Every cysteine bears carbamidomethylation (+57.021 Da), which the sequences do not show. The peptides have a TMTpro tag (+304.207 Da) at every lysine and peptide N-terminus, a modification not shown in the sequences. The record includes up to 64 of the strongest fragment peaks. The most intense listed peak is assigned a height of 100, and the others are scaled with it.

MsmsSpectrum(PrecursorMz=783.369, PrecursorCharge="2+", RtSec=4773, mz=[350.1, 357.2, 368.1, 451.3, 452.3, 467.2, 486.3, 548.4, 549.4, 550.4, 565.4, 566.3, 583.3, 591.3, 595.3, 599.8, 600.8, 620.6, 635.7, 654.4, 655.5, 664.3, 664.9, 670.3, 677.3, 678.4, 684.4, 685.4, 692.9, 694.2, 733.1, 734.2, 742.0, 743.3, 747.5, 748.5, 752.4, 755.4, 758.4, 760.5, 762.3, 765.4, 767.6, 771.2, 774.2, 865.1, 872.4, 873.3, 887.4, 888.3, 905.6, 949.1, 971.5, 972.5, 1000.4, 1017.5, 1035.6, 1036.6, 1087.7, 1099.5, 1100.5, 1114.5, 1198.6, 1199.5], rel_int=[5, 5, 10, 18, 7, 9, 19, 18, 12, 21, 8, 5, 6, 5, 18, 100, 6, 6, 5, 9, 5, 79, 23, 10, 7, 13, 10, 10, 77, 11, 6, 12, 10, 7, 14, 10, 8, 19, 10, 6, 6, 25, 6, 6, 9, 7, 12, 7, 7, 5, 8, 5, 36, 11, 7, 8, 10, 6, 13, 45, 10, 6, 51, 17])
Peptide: FMCEVQVEGY
How sure: secure
Calculated mass: 1564.7226 Da | Share of listed intensity explained: 30% | Backbone bonds with an ion: 7 of 9 | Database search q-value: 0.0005 | Taxon: Homo sapiens | Termini: one end was not made by the enzyme | Order taken from the database: E8-Y10
Peak identities: 368.1 y3 | 467.2 y4 | 595.3 y5 | 694.2 y6 | 1114.5 y9 | 583.3 b2 | 743.3 b3 | 872.4 b4 | 971.5 b5 | 1099.5 b6 | 1198.6 b7 | 350.1 y3-H2O | 677.3 y6-NH3 | 565.4 b2-H2O | 774.2 prec-H2O^2 | 873.3 b4 M+1 | 972.5 b5 M+1 | 1100.5 b6 M+1 | 1199.5 b7 M+1

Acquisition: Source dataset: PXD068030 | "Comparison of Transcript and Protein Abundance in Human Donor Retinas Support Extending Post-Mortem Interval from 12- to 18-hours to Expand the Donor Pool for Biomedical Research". The sample under study is from Homo sapiens. The sample: material: retina (macular punch inferior to fovea); mixed in multiplex: post-mortem interval 12 h and 18 h, 7 donors; fraction: high pH fraction 22% acetonitrile. Digestion: trypsin. The fragmentation method was CID, and the measurements were made on Orbitrap Eclipse. Fragment tolerance: 0.5 m/z.